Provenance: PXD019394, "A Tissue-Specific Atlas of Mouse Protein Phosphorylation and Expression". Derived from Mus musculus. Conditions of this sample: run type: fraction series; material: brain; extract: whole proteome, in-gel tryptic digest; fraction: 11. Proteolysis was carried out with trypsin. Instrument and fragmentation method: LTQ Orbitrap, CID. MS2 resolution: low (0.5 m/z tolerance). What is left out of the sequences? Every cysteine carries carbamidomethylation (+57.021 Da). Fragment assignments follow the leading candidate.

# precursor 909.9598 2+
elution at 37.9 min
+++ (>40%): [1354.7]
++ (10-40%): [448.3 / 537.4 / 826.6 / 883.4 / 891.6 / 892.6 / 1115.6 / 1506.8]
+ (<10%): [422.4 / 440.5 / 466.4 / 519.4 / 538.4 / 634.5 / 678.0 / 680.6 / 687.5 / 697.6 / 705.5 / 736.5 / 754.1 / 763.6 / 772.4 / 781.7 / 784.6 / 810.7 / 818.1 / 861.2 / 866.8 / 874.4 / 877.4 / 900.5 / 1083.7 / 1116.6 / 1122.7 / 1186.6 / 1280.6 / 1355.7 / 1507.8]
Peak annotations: 736.5 = y6, 1122.7 = y9 +EEQ, 1280.6 = y11 +SA, 705.5 = y12 2+ +E, 1506.8 = y13 +P, 754.1 = y13 2+, 810.7 = y14 2+ +L, 697.6 = b7, 826.6 = b8 +E, 1083.7 = b10 +EQ, 422.4 = y3-NH3, 680.6 = b7-NH3, 1507.8 = y13 isotope
Ranked matches:
  KALPESAEEQPSLYEK: 99%
Mods: none
Precursor mass error: +0.2 ppm
Intensity explained: 21%
Backbone bonds with an ion: 7 of 15
Protein: Novel acetylcholine receptor chaperone (Tmem35a, Q9D328)
Species: Mus musculus
Neutral mass: 1817.905 Da